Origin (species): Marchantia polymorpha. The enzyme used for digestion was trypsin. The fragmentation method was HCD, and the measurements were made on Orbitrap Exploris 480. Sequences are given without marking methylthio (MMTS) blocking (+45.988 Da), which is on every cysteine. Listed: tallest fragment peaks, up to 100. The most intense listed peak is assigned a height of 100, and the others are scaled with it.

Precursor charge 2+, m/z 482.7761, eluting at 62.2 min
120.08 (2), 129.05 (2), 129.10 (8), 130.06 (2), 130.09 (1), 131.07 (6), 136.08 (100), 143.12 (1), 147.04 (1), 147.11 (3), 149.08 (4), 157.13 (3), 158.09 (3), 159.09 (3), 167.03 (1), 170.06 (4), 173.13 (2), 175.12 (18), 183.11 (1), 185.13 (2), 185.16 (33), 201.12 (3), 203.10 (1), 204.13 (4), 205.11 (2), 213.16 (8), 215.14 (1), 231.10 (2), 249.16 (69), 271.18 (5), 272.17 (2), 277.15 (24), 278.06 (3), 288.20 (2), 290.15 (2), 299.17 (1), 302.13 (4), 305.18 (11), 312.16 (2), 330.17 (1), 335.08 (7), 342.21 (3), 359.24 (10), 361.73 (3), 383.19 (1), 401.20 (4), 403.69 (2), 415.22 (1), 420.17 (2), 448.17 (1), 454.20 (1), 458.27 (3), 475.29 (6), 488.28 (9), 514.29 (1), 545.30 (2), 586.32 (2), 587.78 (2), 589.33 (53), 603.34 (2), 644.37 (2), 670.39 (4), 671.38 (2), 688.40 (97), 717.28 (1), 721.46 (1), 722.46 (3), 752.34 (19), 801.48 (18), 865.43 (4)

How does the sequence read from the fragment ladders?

The 2+ precursor at m/z 482.7761 corresponds to a neutral mass of 963.538 Da.

Stepping through the y ions from the C-terminus, beginning from water plus a proton (19.018):
y1 175.12: +156.10 = R
y2 288.20: +113.08 = L/I
y3 359.24: +71.04 = A
y4 488.28: +129.04 = E
y5 589.33: +101.05 = T
y6 688.40: +99.07 = V
y7 801.48: +113.08 = L/I
Beyond the last y ion, up to the whole peptide (MH+): 163.06 = Y

The matching peptide is YLVTEAIR; 963.539 Da is its calculated mass. The steps do not tell L from I, so the letters chosen there are not shown by the ladders.

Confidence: confident
Ion assignments:
* 136.08 = immonium Y
* 157.13 = int. AI-CO
* 158.09 = y1-NH3
* 173.13 = int. VT-CO
* 175.12 = y1
* 183.11 = int. VT-H2O
* 185.13 = int. AI
* 185.16 = int. LV-CO
* 201.12 = int. VT
* 203.10 = int. TE-CO
* 213.16 = int. LV
* 231.10 = int. TE
* 249.16 = a2
* 271.18 = y2-NH3
* 277.15 = b2
* 288.20 = y2
* 302.13 = int. TEA
* 312.16 = int. VTE-H2O
* 330.17 = int. VTE
* 342.21 = y3-NH3
* 359.24 = y3
* 401.20 = int. VTEA
* 415.22 = int. TEAI
* 488.28 = y4
* 589.33 = y5
* 670.39 = y6-H2O
* 671.38 = y6-NH3
* 688.40 = y6
* 801.48 = y7